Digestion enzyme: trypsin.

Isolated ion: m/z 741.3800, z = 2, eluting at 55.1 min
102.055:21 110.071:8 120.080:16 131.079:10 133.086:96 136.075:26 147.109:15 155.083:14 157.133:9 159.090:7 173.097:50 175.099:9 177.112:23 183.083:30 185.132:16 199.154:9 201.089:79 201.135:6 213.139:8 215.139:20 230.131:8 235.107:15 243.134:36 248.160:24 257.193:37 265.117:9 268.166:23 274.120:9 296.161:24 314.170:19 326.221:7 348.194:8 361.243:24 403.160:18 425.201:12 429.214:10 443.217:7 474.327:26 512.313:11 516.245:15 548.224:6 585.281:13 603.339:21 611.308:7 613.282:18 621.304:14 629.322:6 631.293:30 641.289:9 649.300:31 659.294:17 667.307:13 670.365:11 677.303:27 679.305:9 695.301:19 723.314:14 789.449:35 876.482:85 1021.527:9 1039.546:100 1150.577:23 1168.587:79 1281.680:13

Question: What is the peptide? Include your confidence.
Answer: EAIEYSWELLTK
Confidence: 99%

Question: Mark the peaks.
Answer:
- 248.160: y2
- 361.243: y3
- 474.327: y4
- 789.449: y6
- 876.482: y7
- 1039.546: y8
- 1168.587: y9
- 1281.680: y10
- 201.089: b2
- 314.170: b3
- 443.217: b4
- 1021.527: y8-H2O
- 1150.577: y9-H2O
- 296.161: b3-H2O
- 425.201: b4-H2O
- 102.055: a1
- 215.139: LT internal
- 243.134: IE internal
- 274.120: SW internal
- 403.160: SWE internal
- 429.214: WEL internal
- 516.245: SWEL internal
- 136.075: Imm-Y
- 159.090: Imm-W